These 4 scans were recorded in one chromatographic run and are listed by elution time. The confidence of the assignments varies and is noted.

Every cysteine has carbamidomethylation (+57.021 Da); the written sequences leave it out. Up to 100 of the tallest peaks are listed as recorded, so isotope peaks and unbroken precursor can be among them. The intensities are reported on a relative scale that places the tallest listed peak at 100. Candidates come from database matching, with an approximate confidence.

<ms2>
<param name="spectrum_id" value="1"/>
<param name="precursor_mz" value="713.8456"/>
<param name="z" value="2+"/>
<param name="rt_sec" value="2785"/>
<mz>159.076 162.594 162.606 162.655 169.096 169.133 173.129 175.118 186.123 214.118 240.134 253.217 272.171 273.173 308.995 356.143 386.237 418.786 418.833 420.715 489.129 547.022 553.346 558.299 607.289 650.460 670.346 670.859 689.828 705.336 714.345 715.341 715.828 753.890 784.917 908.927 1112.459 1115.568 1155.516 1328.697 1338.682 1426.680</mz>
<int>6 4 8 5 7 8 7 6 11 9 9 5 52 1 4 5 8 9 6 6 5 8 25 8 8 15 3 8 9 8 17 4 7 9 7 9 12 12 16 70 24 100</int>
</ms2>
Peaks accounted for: 175.118 is y1+ +R; 272.171 is y2+ +P; 553.346 is y5+ +PAL; 607.289 is y10++; 214.118 is b2+ +NV; 1155.516 is b10+; 558.299 is y10-H3PO4++; 186.123 is a2+; 705.336 is parent-NH3++; 1426.680 is parent+; 273.173 is y2+ M+1
Best candidate: NVLENHS(ph)PALPR
Est. probability: 45%
Also possible: NVLENHS(ph)PAIPR [45%]

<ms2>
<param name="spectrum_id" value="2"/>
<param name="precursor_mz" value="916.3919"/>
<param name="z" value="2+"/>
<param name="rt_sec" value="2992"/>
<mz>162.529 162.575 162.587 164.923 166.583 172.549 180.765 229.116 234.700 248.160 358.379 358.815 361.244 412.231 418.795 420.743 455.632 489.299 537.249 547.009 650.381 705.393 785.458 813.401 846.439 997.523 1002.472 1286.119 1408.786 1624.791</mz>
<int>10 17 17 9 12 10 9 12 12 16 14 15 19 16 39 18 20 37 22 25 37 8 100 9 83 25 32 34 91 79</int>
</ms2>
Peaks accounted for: 248.160 is y2+ +TK; 361.244 is y3+ +I; 489.299 is y4+ +Q; 846.439 is y7+ +PEM; 229.116 is b2+ +LD
Best candidate: LDNSSSQSS(ph)PEMQITK
Est. probability: 55%
Also possible: LDNSSSQS(ph)SPEMQITK [20%]; LDNSSS(ph)QSSPEMQITK [5%]; something else [20%]

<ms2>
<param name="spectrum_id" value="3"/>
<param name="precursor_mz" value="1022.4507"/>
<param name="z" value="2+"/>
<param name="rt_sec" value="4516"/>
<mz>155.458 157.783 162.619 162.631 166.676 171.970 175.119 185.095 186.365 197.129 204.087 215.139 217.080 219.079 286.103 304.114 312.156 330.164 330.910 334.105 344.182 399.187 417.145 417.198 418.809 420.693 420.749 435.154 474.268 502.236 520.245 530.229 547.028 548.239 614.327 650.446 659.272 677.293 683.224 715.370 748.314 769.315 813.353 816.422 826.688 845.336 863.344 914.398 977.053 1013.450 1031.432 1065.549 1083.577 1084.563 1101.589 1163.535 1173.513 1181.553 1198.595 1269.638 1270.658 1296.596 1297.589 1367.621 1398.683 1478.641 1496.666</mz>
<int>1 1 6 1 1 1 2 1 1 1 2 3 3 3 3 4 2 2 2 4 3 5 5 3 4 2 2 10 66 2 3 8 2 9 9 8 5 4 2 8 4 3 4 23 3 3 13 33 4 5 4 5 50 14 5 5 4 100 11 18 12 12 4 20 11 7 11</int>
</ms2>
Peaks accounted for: 175.119 is y1+ +R; 474.268 is y4+ +PTT; 813.353 is y7+ +TGT(ph); 914.398 is y8+ +T; 1013.450 is y9+ +V; 1181.553 is y11+ +PA; 1296.596 is y12+ +D; 1367.621 is y13+ +A; 1496.666 is y14+ +E; 219.079 is b2+ +MS; 334.105 is b3+ +D; 435.154 is b4+ +T; 548.239 is b5+ +L; 748.314 is b7+ +EA; 863.344 is b8+ +D; 1031.432 is b10+ +PA; 614.327 is y6-H3PO4+; 715.370 is y7-H3PO4+; 816.422 is y8-H3PO4+; 1083.577 is y11-H3PO4+; 1163.535 is y11-H2O+; 1198.595 is y12-H3PO4+; 1269.638 is y13-H3PO4+; 1398.683 is y14-H3PO4+; 1478.641 is y14-H2O+; 417.145 is b4-H2O+; 530.229 is b5-H2O+; 659.272 is b6-H2O+; 845.336 is b8-H2O+; 520.245 is a5+; 197.129 is int(TL-H2O); 215.139 is int(TL); 217.080 is int(DT); 286.103 is int(SDT-H2O); 304.114 is int(SDT); 312.156 is int(DTL-H2O); 330.164 is int(DTL); 344.182 is int(TLE); 417.198 is int(SDTL); 1297.589 is y12+ M+1
Best candidate: MSDTLEADPAVTTGT(ph)PTTR
Est. probability: 95%
Elemental formula: C80H135N22O36PS
Source protein: small monomeric GTPase (LOC113069853, A0A6P6MQJ2)

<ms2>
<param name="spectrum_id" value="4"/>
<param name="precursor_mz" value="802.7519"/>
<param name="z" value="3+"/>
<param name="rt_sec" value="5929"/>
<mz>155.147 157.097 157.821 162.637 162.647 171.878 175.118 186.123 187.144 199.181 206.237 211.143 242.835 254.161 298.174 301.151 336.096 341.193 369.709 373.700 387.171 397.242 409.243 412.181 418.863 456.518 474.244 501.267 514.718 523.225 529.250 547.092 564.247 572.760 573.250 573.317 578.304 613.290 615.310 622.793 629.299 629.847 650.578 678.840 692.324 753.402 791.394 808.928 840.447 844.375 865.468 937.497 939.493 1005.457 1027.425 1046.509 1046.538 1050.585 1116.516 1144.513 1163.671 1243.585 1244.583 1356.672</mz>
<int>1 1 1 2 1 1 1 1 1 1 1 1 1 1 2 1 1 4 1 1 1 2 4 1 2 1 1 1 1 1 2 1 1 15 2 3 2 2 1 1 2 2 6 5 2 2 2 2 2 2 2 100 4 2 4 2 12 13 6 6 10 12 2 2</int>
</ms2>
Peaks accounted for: 409.243 is y3+ +YVK; 753.402 is y7+; 840.447 is y8+ +S; 937.497 is y9+ +P; 1050.585 is y10+ +L; 1163.671 is y11+ +L; 341.193 is b3+ +SPR; 387.171 is b7++; 844.375 is b8+ +A; 523.225 is b10++ +SN; 1144.513 is b11+ +V; 572.760 is b11++; 1243.585 is b12+ +V; 1356.672 is b13+ +L; 678.840 is b13++; 578.304 is b6-H3PO4+; 373.700 is b8-H3PO4++; 1027.425 is b10-H2O+; 474.244 is b10-H3PO4++; 514.718 is b10-NH3++; 1046.538 is b11-H3PO4+; 564.247 is b11-NH3++; 613.290 is b12-H2O++; 629.847 is b13-H3PO4++; 157.097 is a2+; 1116.516 is a11+; 211.143 is int(LP); 254.161 is int(PR); 298.174 is int(LPS); 301.151 is int(SNV); 336.096 is int(PAS(ph)); 1244.583 is b12+ M+1
Best candidate: SPRPAS(ph)PASNVVLLPSGSTVYVK
Est. probability: 95%
Elemental formula: C104H173N28O35P

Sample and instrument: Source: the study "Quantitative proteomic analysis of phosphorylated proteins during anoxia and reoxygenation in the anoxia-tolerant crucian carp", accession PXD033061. Source species: Carassius carassius. Digestion: trypsin. Tandem mass spectra were obtained on Q Exactive.